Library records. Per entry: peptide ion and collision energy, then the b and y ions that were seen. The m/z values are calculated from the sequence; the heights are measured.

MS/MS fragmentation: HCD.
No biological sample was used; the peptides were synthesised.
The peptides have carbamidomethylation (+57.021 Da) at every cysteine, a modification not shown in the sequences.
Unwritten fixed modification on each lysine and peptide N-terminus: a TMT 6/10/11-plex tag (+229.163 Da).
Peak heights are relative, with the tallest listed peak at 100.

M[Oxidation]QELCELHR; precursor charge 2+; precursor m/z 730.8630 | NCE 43
175.119=100% y1
312.178=15% y2
425.262=31% y3
554.305=9% y4
634.307=4% b3
714.335=7% y5
747.391=2% b4
827.419=19% y6
956.462=7% y7
1036.464=2% b6
1084.520=12% y8

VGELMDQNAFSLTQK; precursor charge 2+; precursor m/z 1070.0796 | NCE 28
329.239=38% b1
376.276=40% y1
386.260=6% b2
504.334=22% y2
515.303=36% b3
605.382=36% y3
628.387=26% b4
718.466=16% y4
759.427=30% b5
805.498=32% y5
874.454=100% b6
952.567=22% y6
1002.513=17% b7
1023.604=13% y7
1116.556=15% b8
1137.646=15% y8
1187.593=14% b9
1265.705=60% y9
1334.661=18% b10
1380.732=19% y10
1421.693=8% b11
1511.773=10% y11
1534.777=7% b12
1624.857=9% y12
1635.825=5% b13
1763.884=5% b14
1810.921=8% y14

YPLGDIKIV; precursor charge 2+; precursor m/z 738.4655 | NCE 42
231.170=18% y2
393.234=100% b1
490.286=9% b2
588.428=29% y3
603.370=7% b3
623.384=10% b7++
660.392=4% b4
679.926=1% b8++
701.512=29% y4
775.419=29% b5
816.539=4% y5
873.561=14% y6
888.503=5% b6
986.645=6% y7
1083.698=26% y8

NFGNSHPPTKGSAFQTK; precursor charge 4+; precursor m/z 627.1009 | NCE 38
344.213=10% b1
376.276=15% y1
376.729=1% y4++
443.722=12% b6++
477.323=24% y2
491.282=9% b2
508.305=11% y10+++
540.656=80% y11+++
548.303=12% b3
585.318=1% b13+++
586.342=1% y12+++
605.382=15% y3
634.341=7% b14+++
662.346=41% b4
662.903=6% y8++
677.027=2% b15+++
713.427=12% y9++
721.397=27% y16+++
749.378=75% b5
752.450=12% y4
761.953=81% y10++
810.480=100% y11++
823.488=6% y5
877.473=1% b13++
886.437=29% b6
910.520=3% y6
967.541=7% y7

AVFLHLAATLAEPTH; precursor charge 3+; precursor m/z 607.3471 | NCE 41
156.077=88% y1
257.124=14% y2
301.207=8% b1
354.177=39% y3
399.247=65% b5++
400.276=18% b2
455.789=23% b6++
483.220=2% y4
491.308=20% b7++
526.826=13% b8++
547.344=64% b3
554.257=3% y5
577.350=5% b9++
660.428=100% b4
768.389=3% y7
797.487=8% b5
839.426=2% y8

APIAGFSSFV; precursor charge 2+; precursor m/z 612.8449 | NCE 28
118.086=2% y1
265.155=43% y2
301.207=9% b1
352.187=4% y3
439.219=3% y4
511.344=18% b3
582.381=31% b4
639.403=100% b5
786.471=27% b6
873.503=21% b7
960.535=39% b8
1107.604=3% b9

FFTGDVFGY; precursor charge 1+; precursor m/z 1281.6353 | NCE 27
377.239=12% b1
524.307=17% b2
625.355=15% b3
682.376=7% b4
758.336=1% y7
797.403=100% b5
896.472=65% b6
905.404=5% y8
1043.540=60% b7
1100.561=28% b8

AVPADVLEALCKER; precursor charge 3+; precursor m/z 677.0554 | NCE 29
175.119=15% y1
301.207=10% b1
400.276=28% b2
503.289=31% y6++
567.811=3% y7++
673.887=100% y9++
683.393=45% b5
782.461=19% b6
815.445=91% y12++
821.450=5% y4
864.979=27% y13++
928.024=42% b13++
1024.588=9% b8
1134.614=9% y7

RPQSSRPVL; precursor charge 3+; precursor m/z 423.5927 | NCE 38
132.102=73% y1
193.639=47% b1++
231.170=13% y2
306.195=13% b3++
328.223=27% y3
349.711=33% b4++
393.227=80% b5++
393.727=27% y7++
442.253=27% y8++
471.278=13% b6++
483.324=93% b2
484.324=27% y4
571.356=67% y5
658.388=100% y6
785.447=13% b5
786.447=33% y7
883.500=60% y8

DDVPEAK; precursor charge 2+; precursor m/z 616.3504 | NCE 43
345.197=15% b1
376.276=15% y1
444.255=1% y6++
447.313=18% y2
460.224=100% b2
559.292=23% b3
576.355=4% y3
656.345=2% b4
673.408=42% y4
772.477=9% y5
785.388=6% b5
856.425=2% b6
887.504=2% y6

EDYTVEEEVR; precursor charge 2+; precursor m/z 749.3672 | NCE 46
175.119=94% y1
274.187=76% y2
359.213=26% b1
403.230=14% y3
474.240=100% b2
532.273=16% y4
637.303=38% b3
661.315=4% y5
738.351=51% b4
760.384=5% y6
837.419=17% b5
861.431=3% y7
966.462=14% b6
1024.495=11% y8
1095.504=4% b7
1139.521=2% y9

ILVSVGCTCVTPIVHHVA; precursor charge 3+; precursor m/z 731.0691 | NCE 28
189.123=4% y2
326.182=15% y3
338.200=1% y6++
343.254=7% b1
386.727=49% y7++
437.251=37% y8++
456.338=10% b2
463.241=31% y4
486.785=4% y9++
555.407=36% b3
562.310=17% y5
566.800=15% y10++
617.324=14% y11++
642.439=39% b4
675.394=5% y6
697.339=7% y12++
725.850=9% y13++
741.507=41% b5
772.446=100% y7
775.384=1% y14++
798.529=41% b6
818.900=1% y15++
873.494=60% y8
933.513=2% b15++
958.559=22% b7
972.562=22% y9
1002.042=5% b16++
1059.607=17% b8
1132.593=17% y10
1219.638=10% b9
1233.641=9% y11
1318.706=6% b10
1419.754=6% b11
1450.693=2% y13